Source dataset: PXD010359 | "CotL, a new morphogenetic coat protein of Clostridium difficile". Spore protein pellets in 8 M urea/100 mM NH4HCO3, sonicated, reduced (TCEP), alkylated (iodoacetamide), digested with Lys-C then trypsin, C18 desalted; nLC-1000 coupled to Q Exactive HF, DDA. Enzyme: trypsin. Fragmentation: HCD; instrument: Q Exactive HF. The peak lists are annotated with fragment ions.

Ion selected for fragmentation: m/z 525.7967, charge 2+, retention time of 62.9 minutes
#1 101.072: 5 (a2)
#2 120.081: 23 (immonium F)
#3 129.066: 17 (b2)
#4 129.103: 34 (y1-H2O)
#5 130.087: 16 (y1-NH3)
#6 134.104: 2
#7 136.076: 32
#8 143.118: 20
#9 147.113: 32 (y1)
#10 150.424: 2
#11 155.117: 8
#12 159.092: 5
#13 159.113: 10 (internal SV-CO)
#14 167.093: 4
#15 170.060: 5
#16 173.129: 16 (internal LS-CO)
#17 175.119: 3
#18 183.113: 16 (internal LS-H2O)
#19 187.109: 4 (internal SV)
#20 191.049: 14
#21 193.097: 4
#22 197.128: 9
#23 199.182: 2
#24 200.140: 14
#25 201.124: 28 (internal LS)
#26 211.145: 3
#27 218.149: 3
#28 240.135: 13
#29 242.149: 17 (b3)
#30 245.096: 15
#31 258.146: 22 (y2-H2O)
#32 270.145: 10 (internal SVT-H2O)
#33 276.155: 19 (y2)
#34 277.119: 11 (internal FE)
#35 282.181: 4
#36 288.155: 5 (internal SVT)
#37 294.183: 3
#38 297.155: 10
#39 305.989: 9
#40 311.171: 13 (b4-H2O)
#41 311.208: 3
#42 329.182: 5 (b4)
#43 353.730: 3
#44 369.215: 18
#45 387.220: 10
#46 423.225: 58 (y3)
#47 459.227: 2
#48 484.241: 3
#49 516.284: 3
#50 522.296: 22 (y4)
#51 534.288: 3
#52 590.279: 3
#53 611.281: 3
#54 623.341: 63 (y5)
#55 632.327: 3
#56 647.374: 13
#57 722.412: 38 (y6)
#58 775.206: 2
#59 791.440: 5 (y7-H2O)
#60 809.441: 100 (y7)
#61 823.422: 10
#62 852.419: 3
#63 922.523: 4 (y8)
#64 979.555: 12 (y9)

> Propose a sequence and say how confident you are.
AGLSVTVFEK [99%]

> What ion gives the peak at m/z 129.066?
Peak m/z 129.066 -> b2: the first 2 residues (AG), charge 1+.

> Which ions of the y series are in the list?
y1, y2, y3, y4, y5, y6, y7, y8 and y9.

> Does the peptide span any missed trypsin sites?
It has none.

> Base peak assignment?
m/z 809.441 is assigned as y7, that is, the last 7 residues (SVTVFEK), charge 1+.